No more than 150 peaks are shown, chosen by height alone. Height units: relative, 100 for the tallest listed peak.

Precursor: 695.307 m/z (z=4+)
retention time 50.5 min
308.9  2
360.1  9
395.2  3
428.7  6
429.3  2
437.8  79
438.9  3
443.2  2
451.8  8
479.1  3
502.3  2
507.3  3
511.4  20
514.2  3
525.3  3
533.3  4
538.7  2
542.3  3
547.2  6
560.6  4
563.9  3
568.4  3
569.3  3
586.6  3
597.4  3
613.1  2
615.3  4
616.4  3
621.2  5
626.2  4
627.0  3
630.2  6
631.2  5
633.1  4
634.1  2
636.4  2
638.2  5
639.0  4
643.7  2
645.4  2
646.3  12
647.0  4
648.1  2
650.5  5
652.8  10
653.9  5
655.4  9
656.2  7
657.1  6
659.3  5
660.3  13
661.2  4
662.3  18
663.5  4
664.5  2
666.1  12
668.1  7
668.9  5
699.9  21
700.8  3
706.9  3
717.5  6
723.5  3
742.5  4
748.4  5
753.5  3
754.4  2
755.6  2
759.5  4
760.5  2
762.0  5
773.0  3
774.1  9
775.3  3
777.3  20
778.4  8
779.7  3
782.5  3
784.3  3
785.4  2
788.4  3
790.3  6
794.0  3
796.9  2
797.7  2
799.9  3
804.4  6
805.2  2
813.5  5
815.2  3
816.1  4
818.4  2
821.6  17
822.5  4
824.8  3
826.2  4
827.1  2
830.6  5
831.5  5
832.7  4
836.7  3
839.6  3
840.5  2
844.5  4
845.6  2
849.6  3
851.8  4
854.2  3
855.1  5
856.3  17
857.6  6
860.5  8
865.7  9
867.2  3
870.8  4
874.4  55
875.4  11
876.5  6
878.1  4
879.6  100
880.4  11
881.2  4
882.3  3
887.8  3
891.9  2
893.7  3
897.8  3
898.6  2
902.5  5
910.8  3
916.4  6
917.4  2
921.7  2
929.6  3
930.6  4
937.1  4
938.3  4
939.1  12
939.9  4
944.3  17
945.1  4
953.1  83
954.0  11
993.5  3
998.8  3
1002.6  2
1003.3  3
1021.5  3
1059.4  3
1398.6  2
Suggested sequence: (+27.99)-MGQAGSTISNSHAQPFDFPDDSQNAK
Assignment confidence: low, 55%
Competing matches: MGQAGS(+27.99)TISNSHAQPFDFPDDSQNAK - very low, 20%; MGQAGSTISNS(+27.99)HAQPFDFPDDSQNAK - very low, 5%
The site of the modification is ambiguous.
Neutral mass: 2777.199 Da
Peaks accounted for under the best match: 547.2 y5; 662.3 y6; 777.3 y7; 874.4 y8; 437.8 y8(2+); 1021.5 y9; 511.4 y9(2+); 1398.6 b14; 699.9 b14(2+); 821.6 b16(2+); 879.6 b17(2+); 953.1 b18(2+); 856.3 y8-H2O; 944.3 b18-H2O(2+) or b18-NH3(2+); 663.5 y6 M+1; 778.4 y7 M+1; 875.4 y8 M+1

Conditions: Species in the dataset: Mus musculus and Rattus norvegicus. Cleaved with trypsin. Expect fragment mass errors of up to 0.5 m/z.